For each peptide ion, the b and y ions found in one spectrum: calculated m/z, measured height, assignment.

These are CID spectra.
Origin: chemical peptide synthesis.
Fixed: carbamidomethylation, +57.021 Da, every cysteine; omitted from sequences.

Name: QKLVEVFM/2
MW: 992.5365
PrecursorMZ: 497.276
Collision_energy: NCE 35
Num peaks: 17
150.058 184 y1
235.160 31 b4++
297.127 999 y2
299.682 169 b5++
349.216 77 b6++
370.245 46 b3
396.195 184 y3
422.750 430 b7++
433.246 123 y7++
469.313 722 b4
525.238 415 y4
598.356 108 b5
624.306 61 y5
697.424 538 b6
737.390 92 y6
844.493 554 b7
865.485 31 y7

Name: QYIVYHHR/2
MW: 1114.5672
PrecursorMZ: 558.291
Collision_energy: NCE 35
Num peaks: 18
175.119 143 y1
292.129 235 b2
306.654 51 y4++
312.178 449 y2
356.188 163 y5++
405.213 408 b3
412.730 184 y6++
449.237 662 y3
471.235 51 b7++
494.262 143 y7++
504.282 173 b4
612.300 999 y4
667.345 92 b5
711.369 856 y5
804.404 184 b6
824.453 816 y6
941.463 173 b7
987.516 20 y7

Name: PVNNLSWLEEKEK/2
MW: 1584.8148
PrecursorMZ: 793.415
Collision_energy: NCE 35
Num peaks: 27
276.155 40 y2
311.171 50 b3
388.213 749 y6++
404.250 70 y3
425.214 50 b4
533.293 100 y4
538.298 110 b5
581.311 10 y9++
625.330 40 b6
638.333 30 y10++
655.841 10 b11++
662.336 170 y5
695.354 390 y11++
720.362 100 b12++
744.888 160 y12++
775.420 999 y6
811.410 10 b7
924.494 30 b8
961.499 170 y7
1048.531 500 y8
1053.536 60 b9
1161.615 90 y9
1182.579 70 b10
1275.658 70 y10
1310.674 40 b11
1389.701 130 y11
1439.717 60 b12

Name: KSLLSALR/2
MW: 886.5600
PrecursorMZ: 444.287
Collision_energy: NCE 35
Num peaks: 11
175.119 60 y1
216.134 40 b2
288.203 20 y2
329.218 30 b3
359.240 70 y3
529.334 20 b5
559.356 260 y5
600.372 10 b6
672.440 310 y6
713.456 30 b7
759.472 999 y7

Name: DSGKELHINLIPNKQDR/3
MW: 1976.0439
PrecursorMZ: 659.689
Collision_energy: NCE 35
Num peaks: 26
379.201 166 y6++
418.204 83 y3
435.743 83 y7++
440.730 222 b8++
497.751 83 b9++
517.225 28 b5
546.299 111 y4
549.307 250 y9++
554.293 361 b10++
605.849 28 y10++
610.835 222 b11++
630.309 139 b6
674.378 194 y11++
716.383 28 b13++
730.920 111 y12++
757.395 999 y6
767.368 28 b7
844.460 55 b15++
870.479 139 y7
880.452 194 b8
901.973 472 b16++
931.516 28 y16++
994.495 55 b9
1097.606 55 y9
1107.579 55 b10
1220.663 55 b11

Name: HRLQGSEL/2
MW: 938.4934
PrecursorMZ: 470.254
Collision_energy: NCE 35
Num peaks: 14
261.145 20 y2
268.159 20 b4++
294.167 100 b2
296.669 20 b5++
340.185 150 b6++
405.198 999 y4
407.251 40 b3
533.257 20 y5
535.310 170 b4
592.331 40 b5
646.341 60 y6
679.363 50 b6
802.442 60 y7
808.406 70 b7

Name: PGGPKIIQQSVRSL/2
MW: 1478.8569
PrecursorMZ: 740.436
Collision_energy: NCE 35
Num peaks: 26
309.156 20 b4
375.235 70 y3
396.242 40 b8++
437.251 180 b5
474.303 50 y4
522.314 70 y9++
550.335 120 b6
561.336 140 y5
586.362 30 y10++
631.372 360 b12++
634.888 270 y11++
663.419 460 b7
674.888 220 b13++
689.394 170 y6
691.909 250 y13++
791.477 80 b8
817.453 440 y7
919.536 90 b9
930.537 999 y8
1006.568 30 b10
1043.621 430 y9
1105.636 70 b11
1171.716 40 y10
1268.769 30 y11
1325.790 10 y12
1382.811 10 y13

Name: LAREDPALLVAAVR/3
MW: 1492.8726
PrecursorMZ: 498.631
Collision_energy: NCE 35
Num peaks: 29
175.119 23 y1
185.128 45 b2
258.169 45 y5++
274.187 136 y2
314.711 114 y6++
341.230 23 b3
345.224 318 y3
371.253 68 y7++
377.198 68 b7++
406.771 23 y8++
416.262 704 y4
433.740 500 b8++
455.298 45 y9++
470.272 182 b4
490.282 749 b9++
515.330 590 y5
539.816 999 b10++
575.335 431 b11++
577.332 45 y11++
585.299 23 b5
610.854 272 b12++
628.414 182 y6
655.383 91 y12++
660.388 91 b13++
682.352 68 b6
741.498 23 y7
753.389 91 b7
866.473 159 b8
979.557 45 b9

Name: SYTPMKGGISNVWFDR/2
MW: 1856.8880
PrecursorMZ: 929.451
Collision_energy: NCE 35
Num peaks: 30
290.146 10 y2
352.150 20 b3
437.214 40 y3
580.244 20 b5
623.294 140 y4
639.833 180 y11++
705.353 60 y12++
708.339 30 b6
722.362 30 y5
753.880 999 y13++
765.360 30 b7
804.404 340 y14++
822.381 20 b8
836.405 50 y6
842.395 20 b15++
885.935 40 y15++
923.437 90 y7
1022.498 10 b10
1036.521 50 y8
1093.542 160 y9
1136.541 10 b11
1150.564 819 y10
1235.609 50 b12
1278.659 140 y11
1409.699 40 y12
1421.688 20 b13
1506.752 170 y13
1568.757 10 b14
1607.800 10 y14
1683.784 100 b15

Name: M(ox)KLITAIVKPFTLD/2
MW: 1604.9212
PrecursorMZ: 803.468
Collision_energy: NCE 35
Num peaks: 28
276.138 113 b2
348.177 21 y3
389.222 319 b3
410.234 10 y7++
466.776 10 y8++
495.245 21 y4
502.306 381 b4
556.349 21 b10++
592.298 679 y5
603.353 165 b5
629.883 51 b11++
665.903 10 y12++
674.391 391 b6
680.407 124 b12++
720.393 721 y6
729.950 31 y13++
736.949 608 b13++
787.475 484 b7
819.461 484 y7
886.543 814 b8
932.545 546 y8
1003.582 484 y9
1014.638 402 b9
1104.630 999 y10
1217.714 566 y11
1258.759 51 b11
1330.798 258 y12
1359.807 21 b12

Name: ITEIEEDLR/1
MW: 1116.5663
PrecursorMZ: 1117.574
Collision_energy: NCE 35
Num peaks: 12
344.182 20 b3
403.230 130 y3
457.266 40 b4
532.273 240 y4
586.308 50 b5
661.315 40 y5
715.351 40 b6
774.399 999 y6
830.378 130 b7
903.442 120 y7
943.462 90 b8
1004.490 90 y8

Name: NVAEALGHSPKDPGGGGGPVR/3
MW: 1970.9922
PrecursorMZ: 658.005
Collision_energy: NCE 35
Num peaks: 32
186.124 10 y3++
214.119 40 b2
271.656 10 y6++
285.156 20 b3
371.240 10 y3
377.204 110 y9++
396.704 30 b8++
414.198 20 b4
428.262 20 y4
434.717 10 y10++
440.220 20 b9++
485.283 360 y5
498.765 20 y11++
542.305 30 y6
547.291 50 y12++
552.793 20 b11++
590.807 90 y13++
598.320 20 b6
599.326 50 y7
610.307 170 b12++
687.847 130 y15++
744.365 80 b16++
753.400 370 y9
779.908 190 y17++
792.400 40 b8
801.387 10 b18++
844.429 240 y18++
868.427 40 y10
879.948 999 y19++
899.448 20 b20++
1093.575 30 y12
1219.607 30 b12

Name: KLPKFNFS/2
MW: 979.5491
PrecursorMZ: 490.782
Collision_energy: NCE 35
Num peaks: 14
234.171 20 b4++
242.186 150 b2
253.118 30 y2
339.239 20 b3
370.192 40 y6++
426.734 20 y7++
438.261 100 b7++
467.334 30 b4
514.230 10 y4
614.402 20 b5
642.325 20 y5
728.445 30 b6
739.377 999 y6
852.461 190 y7

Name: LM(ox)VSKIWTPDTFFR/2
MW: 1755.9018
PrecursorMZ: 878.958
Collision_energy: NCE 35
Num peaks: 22
261.127 28 b2
360.195 56 b3
447.227 56 b4
469.256 14 y3
570.303 338 y4
575.322 70 b5
655.848 28 y10++
685.330 28 y5
688.406 225 b6
699.364 28 y11++
748.898 84 y12++
782.383 492 y6
822.416 98 y13++
883.431 70 y7
975.533 141 b8
1069.510 999 y8
1182.594 520 y9
1187.613 113 b10
1310.689 84 y10
1397.721 84 y11
1496.790 56 y12
1582.797 14 b13